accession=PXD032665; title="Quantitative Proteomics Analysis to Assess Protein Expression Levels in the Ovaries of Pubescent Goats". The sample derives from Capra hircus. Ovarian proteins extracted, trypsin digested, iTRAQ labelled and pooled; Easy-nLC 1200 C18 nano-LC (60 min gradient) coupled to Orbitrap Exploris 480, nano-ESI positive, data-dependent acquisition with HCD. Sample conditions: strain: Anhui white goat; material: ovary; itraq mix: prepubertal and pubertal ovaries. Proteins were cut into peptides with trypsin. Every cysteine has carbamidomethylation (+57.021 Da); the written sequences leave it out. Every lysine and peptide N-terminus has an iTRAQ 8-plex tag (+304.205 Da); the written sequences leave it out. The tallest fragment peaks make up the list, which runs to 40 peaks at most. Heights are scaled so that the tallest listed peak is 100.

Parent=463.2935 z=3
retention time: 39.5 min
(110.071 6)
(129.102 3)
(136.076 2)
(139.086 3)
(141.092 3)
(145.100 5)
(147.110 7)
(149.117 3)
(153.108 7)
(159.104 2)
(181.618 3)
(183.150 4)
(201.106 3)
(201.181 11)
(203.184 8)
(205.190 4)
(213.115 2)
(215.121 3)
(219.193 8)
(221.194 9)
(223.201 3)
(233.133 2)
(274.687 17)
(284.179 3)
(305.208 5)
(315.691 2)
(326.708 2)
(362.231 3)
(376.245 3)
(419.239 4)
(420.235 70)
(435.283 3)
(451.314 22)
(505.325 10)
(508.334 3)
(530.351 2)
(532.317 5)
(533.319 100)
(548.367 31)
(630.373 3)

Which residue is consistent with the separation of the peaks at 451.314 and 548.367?
Spacing 97.053 -> proline (P), residue mass 97.053.

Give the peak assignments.
274.687	y2 2+
305.208	tag ion
420.235	b1
451.314	y1
505.325	a2
533.319	b2
548.367	y2
630.373	b3

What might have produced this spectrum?
* DLPPLPK - 0.95

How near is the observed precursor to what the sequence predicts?
The deviation from the calculated m/z of 463.2971 is -7.9 ppm.

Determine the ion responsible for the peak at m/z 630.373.
m/z 630.373, ion b3, the first 3 residues (DLP), charge 1+.

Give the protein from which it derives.
Inter-alpha-trypsin inhibitor heavy chain 5 (ITIH5, A0A452FGE1), residues 303 to 309; number of other genes with the same peptide: 1.

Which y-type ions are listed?
y1 and y2.